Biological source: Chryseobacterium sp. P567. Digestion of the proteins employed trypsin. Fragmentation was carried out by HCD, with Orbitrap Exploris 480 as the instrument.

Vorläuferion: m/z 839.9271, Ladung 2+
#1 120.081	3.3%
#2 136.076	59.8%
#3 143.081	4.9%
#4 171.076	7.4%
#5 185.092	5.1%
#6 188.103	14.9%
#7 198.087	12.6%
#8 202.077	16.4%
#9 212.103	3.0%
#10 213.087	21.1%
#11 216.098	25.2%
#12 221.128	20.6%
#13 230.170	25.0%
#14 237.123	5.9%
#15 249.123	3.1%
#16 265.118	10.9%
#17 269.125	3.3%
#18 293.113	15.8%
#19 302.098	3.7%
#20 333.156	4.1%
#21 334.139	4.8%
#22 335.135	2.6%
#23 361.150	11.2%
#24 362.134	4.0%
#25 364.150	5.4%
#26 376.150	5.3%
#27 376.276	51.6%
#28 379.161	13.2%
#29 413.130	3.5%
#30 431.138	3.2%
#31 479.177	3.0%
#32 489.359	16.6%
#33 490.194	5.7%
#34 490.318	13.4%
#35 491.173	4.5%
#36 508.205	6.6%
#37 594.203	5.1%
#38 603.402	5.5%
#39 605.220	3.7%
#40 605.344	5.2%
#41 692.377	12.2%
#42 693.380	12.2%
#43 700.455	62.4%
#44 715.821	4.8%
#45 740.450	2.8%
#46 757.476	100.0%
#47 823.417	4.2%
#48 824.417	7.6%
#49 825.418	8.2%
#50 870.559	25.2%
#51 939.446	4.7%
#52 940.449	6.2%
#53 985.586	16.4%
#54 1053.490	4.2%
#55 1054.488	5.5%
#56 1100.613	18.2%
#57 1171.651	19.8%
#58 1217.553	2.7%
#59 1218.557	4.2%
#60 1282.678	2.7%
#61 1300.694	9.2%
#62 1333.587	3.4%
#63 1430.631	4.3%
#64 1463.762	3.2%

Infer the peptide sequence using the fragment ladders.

From precursor m/z 839.9271 and charge 2+, the neutral mass comes to 1677.840 Da.

y series, C-terminal residue first, counted from water plus a proton (19.018):
y1 376.276: +357.258 = K(+229.16)
y2 489.359: +113.083 = L/I
y3 603.402: +114.043 = N
y4 700.455: +97.053 = P
y5 757.476: +57.021 = G
y6 870.559: +113.083 = L/I
y7 985.586: +115.027 = D
y8 1100.613: +115.027 = D
y9 1171.651: +71.038 = A
y10 1300.694: +129.043 = E
y11 1463.762: +163.068 = Y
Gap between the last y ion and the whole peptide (MH+): 215.08 = a gap that may be N + T, or Q + S (this step gives no order)

b series from the N-terminal end, starting value H+ (1.007):
b2 216.098: +215.091 = a gap that may be N + T, or Q + S (this step gives no order)
b3 379.161: +163.063 = Y
b4 508.205: +129.044 = E

Reading, N- to C-terminus: [215.091 Da]YEADDLGPNLK[TMT6plex] (unresolved stretches are given as masses). Any L could be I.

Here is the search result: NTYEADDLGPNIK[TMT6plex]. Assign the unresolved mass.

The gap of 215.091 is NT, calculated 215.091.
Its calculated mass is 1677.841 Da, and the precursor gives 1677.840.

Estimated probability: 99%
Matched peaks: 136.076 (immonium Y), 188.103 (a(2)), 198.087 (b(2)-H2O), 212.103 (internal-PN), 216.098 (b(2)), 230.170 (cleaved tag), 237.123 (internal-TY-CO), 265.118 (internal-TY), 269.125 (internal-GPN), 293.113 (internal-YE), 302.098 (internal-ADD), 361.150 (b(3)-H2O), 362.134 (b(3)-NH3), 364.150 (internal-YEA), 376.276 (y(1)), 379.161 (b(3)), 431.138 (internal-EADD), 479.177 (internal-YEAD), 489.359 (y(2)), 490.194 (b(4)-H2O), 491.173 (b(4)-NH3), 508.205 (b(4)), 603.402 (y(3)), 700.455 (y(4)), 740.450 (y(5)-NH3), 757.476 (y(5)), 870.559 (y(6)), 985.586 (y(7)), 1100.613 (y(8)), 1171.651 (y(9)), 1282.678 (y(10)-H2O), 1300.694 (y(10)), 1463.762 (y(11))